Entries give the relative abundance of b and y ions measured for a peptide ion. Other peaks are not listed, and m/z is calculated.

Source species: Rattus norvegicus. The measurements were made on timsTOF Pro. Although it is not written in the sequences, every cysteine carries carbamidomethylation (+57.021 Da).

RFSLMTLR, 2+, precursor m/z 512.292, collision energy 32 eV
[
'389.25' '54' [y3]
'504.29' '65' [b4]
'520.29' '40' [y4]
'633.38' '34' [y5]
'635.33' '45' [b5]
'720.41' '18' [y6]
'736.38' '100' [b6]
'849.47' '59' [b7]
'867.48' '8' [y7]
]

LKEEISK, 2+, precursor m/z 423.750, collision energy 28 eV
[
'234.14' '12' [y2]
'242.19' '8' [b2]
'347.23' '26' [y3]
'371.23' '10' [b3]
'476.27' '17' [y4]
'500.27' '18' [b4]
'605.31' '100' [y5]
'613.36' '4' [b5]
'700.39' '3' [b6]
'733.41' '75' [y6]
]

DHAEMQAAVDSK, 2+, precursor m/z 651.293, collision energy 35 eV
[
'253.09' '100' [b2]
'324.13' '85' [b3]
'349.17' '36' [y3]
'448.24' '100' [y4]
'453.17' '59' [b4]
'519.28' '81' [y5]
'584.21' '58' [b5]
'590.31' '58' [y6]
'712.27' '53' [b6]
'718.37' '45' [y7]
'783.31' '88' [b7]
'849.41' '60' [y8]
'854.35' '100' [b8]
'953.41' '49' [b9]
'978.46' '26' [y9]
'1049.49' '14' [y10]
'1068.44' '48' [b10]
]

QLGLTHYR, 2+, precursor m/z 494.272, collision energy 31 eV
[
'242.15' '16' [b2]
'299.17' '7' [b3]
'338.18' '14' [y2]
'475.24' '34' [y3]
'576.29' '27' [y4]
'689.37' '15' [y5]
'746.39' '100' [y6]
'813.43' '3' [b7]
'859.48' '17' [y7]
]

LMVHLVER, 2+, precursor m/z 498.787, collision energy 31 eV
[
'245.13' '46' [b2]
'304.16' '60' [y2]
'403.23' '78' [y3]
'481.26' '48' [b4]
'516.31' '33' [y4]
'594.34' '38' [b5]
'653.37' '100' [y5]
'752.44' '57' [y6]
'883.48' '44' [y7]
]

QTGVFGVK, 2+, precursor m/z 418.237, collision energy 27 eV
[
'303.20' '97' [y3]
'450.27' '100' [y4]
'533.27' '67' [b5]
'549.34' '11' [y5]
'606.36' '64' [y6]
'689.36' '48' [b7]
'707.41' '77' [y7]
]